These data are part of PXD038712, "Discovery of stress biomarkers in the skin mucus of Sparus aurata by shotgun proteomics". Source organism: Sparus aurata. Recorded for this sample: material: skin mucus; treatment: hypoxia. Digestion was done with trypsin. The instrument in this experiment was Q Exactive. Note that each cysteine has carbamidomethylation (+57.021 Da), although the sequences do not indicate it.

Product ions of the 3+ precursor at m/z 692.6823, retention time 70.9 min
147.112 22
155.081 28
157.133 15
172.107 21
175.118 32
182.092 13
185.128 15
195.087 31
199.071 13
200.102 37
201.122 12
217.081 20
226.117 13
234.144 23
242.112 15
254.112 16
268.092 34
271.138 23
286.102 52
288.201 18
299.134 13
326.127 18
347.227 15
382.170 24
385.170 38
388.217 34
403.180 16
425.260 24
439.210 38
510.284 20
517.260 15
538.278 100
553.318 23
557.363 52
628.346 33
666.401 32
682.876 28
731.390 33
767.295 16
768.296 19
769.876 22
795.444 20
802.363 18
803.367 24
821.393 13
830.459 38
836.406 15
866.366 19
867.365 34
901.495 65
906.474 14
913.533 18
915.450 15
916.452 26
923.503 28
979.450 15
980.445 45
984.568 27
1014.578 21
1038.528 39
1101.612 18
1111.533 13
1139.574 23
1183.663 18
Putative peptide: HGMLVPSNTTDQELQHIR
Probability: 0.99
PTMs: none | Calculated mass: 2075.0218 Da | Mass error: +1.6 ppm | Matched intensity: 31% | Bond coverage: 14 of 17 | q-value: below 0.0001 | Observed mass: 2075.025 Da
Peak identities:
147.112 22 unknown
155.081 28 unknown
157.133 15 unknown
172.107 21 unknown
175.118 32 y1
182.092 13 unknown
185.128 15 unknown
195.087 31 b2
199.071 13 unknown
200.102 37 unknown
201.122 12 unknown
217.081 20 unknown
226.117 13 unknown
234.144 23 unknown
242.112 15 unknown
254.112 16 unknown
268.092 34 unknown
271.138 23 unknown
286.102 52 unknown
288.201 18 y2
299.134 13 internal-PSN
326.127 18 b3
347.227 15 unknown
382.170 24 unknown
385.170 38 unknown
388.217 34 unknown
403.180 16 unknown
425.260 24 y3
439.210 38 b4
510.284 20 a5
517.260 15 unknown
538.278 100 b5
553.318 23 y4
557.363 52 unknown
628.346 33 unknown
666.401 32 y5
682.876 28 unknown
731.390 33 unknown
767.295 16 unknown
768.296 19 unknown
769.876 22 y13 2+
795.444 20 y6
802.363 18 unknown
803.367 24 unknown
821.393 13 unknown
830.459 38 unknown
836.406 15 b8
866.366 19 unknown
867.365 34 unknown
901.495 65 unknown
906.474 14 y7-NH3
913.533 18 unknown
915.450 15 unknown
916.452 26 unknown
923.503 28 y7
979.450 15 unknown
980.445 45 unknown
984.568 27 unknown
1014.578 21 unknown
1038.528 39 y8
1101.612 18 unknown
1111.533 13 unknown
1139.574 23 y9
1183.663 18 unknown
Looks chimeric with: DTSVIVEM(ox)DNSR, charge 2, m/z 691.32; its peaks: b2 217.08, b4 403.18, y6 767.30, y7 866.37, y8 979.45